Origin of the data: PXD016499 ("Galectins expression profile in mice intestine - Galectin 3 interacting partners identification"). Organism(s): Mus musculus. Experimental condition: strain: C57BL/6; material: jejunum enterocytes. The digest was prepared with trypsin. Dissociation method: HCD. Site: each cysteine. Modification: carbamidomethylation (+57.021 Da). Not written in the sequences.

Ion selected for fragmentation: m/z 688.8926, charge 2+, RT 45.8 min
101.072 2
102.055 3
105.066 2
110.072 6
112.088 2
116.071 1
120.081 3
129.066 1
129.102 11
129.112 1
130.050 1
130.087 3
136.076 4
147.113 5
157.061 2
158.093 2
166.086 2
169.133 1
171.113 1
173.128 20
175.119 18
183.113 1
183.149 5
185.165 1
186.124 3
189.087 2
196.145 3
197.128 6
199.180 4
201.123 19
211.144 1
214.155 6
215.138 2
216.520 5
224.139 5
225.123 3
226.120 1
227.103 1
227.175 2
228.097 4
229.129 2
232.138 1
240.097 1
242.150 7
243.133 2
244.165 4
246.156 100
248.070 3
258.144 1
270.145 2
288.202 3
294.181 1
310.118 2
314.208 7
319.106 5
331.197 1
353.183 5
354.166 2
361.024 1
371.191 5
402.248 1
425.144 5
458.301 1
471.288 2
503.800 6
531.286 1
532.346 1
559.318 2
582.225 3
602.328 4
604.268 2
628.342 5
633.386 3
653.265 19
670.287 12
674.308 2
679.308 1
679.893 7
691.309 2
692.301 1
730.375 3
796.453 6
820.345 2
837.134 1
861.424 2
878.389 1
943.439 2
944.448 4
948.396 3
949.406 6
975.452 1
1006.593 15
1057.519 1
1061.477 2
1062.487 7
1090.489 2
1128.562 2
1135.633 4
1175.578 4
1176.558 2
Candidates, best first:
* QLEPIYTSLGKK 99%
Modified residues: none | Calculated monoisotopic mass: 1375.7711 Da | Share of listed intensity explained: 22% | From protein: Protein disulfide-isomerase A4 (Pdia4, P08003) | Protein positions: 553-564 | Precursor neutral mass: 1375.771 Da
Matched peaks: {"101.072": "a1", "102.055": "Imm-E", "129.102": "y1-H2O", "130.087": "y1-NH3", "136.076": "Imm-Y", "147.113": "y1", "214.155": "a2", "224.139": "b2-H2O", "225.123": "b2-NH3", "242.150": "b2", "353.183": "b3-H2O", "354.166": "b3-NH3", "371.191": "b3", "503.800": "y9(2+)", "532.346": "y5", "559.318": "y10-H2O(2+)", "633.386": "y6", "679.893": "precursor-H2O(2+)", "796.453": "y7", "1006.593": "y9", "1135.633": "y10"}